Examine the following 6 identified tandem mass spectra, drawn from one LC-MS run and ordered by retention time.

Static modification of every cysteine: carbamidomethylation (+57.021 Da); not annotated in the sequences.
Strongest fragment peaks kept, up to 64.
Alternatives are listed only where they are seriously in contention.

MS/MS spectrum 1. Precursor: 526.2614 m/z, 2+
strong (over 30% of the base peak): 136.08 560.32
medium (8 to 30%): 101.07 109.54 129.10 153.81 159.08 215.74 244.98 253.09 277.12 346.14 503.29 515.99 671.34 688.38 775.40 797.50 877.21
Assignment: [+42.0106]-AYSQGGGK[+114.0429]K
ID confidence: 98%
PTMs: acetylation on the N-terminus and a diglycine remnant of ubiquitin on K8
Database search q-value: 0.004
Species: Homo sapiens
Neutral mass: 1050.508 Da
Fragment annotation: 101.07 (immonium Q); 129.10 (y1-H2O); 136.08 (immonium Y); 277.12 (b2); 346.14 (b3-H2O); 503.29 (y4); 560.32 (y5); 671.34 (y6-NH3); 688.38 (y6); 775.40 (y7)

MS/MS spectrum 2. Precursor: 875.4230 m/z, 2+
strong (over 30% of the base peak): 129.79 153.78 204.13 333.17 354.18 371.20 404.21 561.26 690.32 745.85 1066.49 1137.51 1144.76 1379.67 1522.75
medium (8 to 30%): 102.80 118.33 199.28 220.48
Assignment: ELQK[+114.0429]ANQEQYAEGK
ID confidence: 90%
PTMs: a diglycine remnant of ubiquitin on K4
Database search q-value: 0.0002
Species: Homo sapiens
Neutral mass: 1748.831 Da
Fragment annotation: 204.13 (y2); 333.17 (y3); 371.20 (b3); 404.21 (y4); 690.32 (y11++); 745.85 (y12-NH3++); 1066.49 (y9); 1137.51 (y10); 1379.67 (y11)

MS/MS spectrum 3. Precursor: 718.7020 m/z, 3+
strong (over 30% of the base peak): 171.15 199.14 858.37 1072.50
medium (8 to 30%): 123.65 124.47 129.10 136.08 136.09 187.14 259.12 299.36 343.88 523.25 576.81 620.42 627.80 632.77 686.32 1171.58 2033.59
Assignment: VVATK[+114.0429]QGNAVTLGDYYQGR
ID confidence: 90%
PTMs: a diglycine remnant of ubiquitin on K5
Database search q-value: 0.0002
Species: Homo sapiens
Neutral mass: 2153.084 Da
Fragment annotation: 136.08 (immonium Y); 171.15 (a2); 199.14 (b2); 523.25 (y4); 686.32 (y5); 858.37 (y7); 1072.50 (y9); 1171.58 (y10)

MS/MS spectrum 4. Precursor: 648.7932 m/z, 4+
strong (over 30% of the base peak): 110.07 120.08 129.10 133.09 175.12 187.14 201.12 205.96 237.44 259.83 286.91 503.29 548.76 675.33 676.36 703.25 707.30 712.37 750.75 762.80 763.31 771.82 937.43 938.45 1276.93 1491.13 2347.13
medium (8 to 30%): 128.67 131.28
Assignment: IK[+114.0429]FGDFDIEDSDSCHFNYLR
ID confidence: 90%
PTMs: a diglycine remnant of ubiquitin on K2
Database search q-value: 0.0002
Species: Homo sapiens
Neutral mass: 2591.144 Da
Fragment annotation: 110.07 (immonium H); 120.08 (immonium F); 175.12 (y1); 503.29 (b3); 548.76 (y8++); 675.33 (b5); 707.30 (y11++); 712.37 (y5); 762.80 (y12-H2O++); 763.31 (y12-NH3++); 771.82 (y12++); 937.43 (b7)

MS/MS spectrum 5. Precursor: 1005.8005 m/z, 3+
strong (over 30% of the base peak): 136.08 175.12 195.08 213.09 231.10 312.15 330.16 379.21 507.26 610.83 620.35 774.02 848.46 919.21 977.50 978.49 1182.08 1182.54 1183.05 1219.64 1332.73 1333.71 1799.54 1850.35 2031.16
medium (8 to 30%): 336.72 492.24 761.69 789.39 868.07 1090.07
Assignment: ETVYCLNDDDETEVLK[+114.0429]EDIIQGFR
ID confidence: 90%
PTMs: a diglycine remnant of ubiquitin on K16
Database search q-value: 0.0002
Species: Homo sapiens
Neutral mass: 3014.380 Da
Fragment annotation: 136.08 (immonium Y); 175.12 (y1); 213.09 (b2-H2O); 231.10 (b2); 312.15 (b3-H2O); 330.16 (b3); 379.21 (y3); 507.26 (y4); 620.35 (y5); 848.46 (y7); 977.50 (y8); 1182.08 (y19++); 1219.64 (y9); 1332.73 (y10)

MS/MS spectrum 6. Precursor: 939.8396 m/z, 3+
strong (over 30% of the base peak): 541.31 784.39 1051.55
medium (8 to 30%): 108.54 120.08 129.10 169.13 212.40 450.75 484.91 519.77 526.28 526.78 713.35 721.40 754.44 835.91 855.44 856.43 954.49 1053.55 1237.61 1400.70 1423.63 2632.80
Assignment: FAKNFLPILFNLYGQPVAAGDTPAPR
ID confidence: 90%
PTMs: none
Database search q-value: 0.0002
Species: Homo sapiens
Neutral mass: 2816.497 Da
Fragment annotation: 120.08 (immonium F); 526.28 (y11++); 526.78 (y11++ isotope); 541.31 (y5); 713.35 (y7); 721.40 (b6); 784.39 (y8); 855.44 (y9); 954.49 (y10); 1051.55 (y11)

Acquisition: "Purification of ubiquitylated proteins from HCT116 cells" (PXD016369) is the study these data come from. The sample was taken from Homo sapiens. Sample conditions: strain: HCT116; material: cells; health: colon carcinoma; treatment: untreated; dose: 0 M; time: 0 min; extract: di-Gly peptide enrichment of TUBE-captured ubiquitylated proteins. Enzyme: trypsin. The experiment used Q Exactive as its mass spectrometer.